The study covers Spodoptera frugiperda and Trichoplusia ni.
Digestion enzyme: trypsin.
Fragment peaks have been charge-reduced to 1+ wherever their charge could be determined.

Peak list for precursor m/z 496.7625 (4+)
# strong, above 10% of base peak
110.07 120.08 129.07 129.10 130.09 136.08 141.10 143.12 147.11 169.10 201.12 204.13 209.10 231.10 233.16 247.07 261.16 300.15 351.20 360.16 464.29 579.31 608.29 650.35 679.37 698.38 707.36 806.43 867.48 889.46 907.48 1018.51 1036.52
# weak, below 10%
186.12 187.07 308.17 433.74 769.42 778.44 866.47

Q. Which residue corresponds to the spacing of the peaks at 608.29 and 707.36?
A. The match is valine (V): gap 99.07, residue mass 99.07.

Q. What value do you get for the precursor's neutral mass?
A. The value is 1983.021 Da, the product of (m/z − 1.00728) and 4.

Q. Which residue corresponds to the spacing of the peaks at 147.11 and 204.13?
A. The interval measures 57.02 and matches glycine (G), residue mass 57.02.

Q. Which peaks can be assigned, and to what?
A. y1 +K at 147.11; y2 +G at 204.13; y3 +F at 351.20; y4 +L at 464.29; y6 +AD at 650.35; b2 +AH at 209.10; b3 +V at 308.17; b5 +HY at 608.29; b6 +V at 707.36; b7 +V at 806.43; b8 +T at 907.48; b9 +E at 1036.52; y1-18 at 129.10; y1-17 at 130.09; y2-18 at 186.12; b8-18 at 889.46; b9-18 at 1018.51; a6 at 679.37; a7 at 778.44; int(AD) at 187.07; int(VT) at 201.12; int(TE) at 231.10; int(LF-28) at 233.16; int(LF) at 261.16; int(IAD) at 300.15; H immonium at 110.07; F immonium at 120.08; Y immonium at 136.08

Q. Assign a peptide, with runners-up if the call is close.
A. AHVHYVVTEQGIADLFGK
Estimated probability: 99%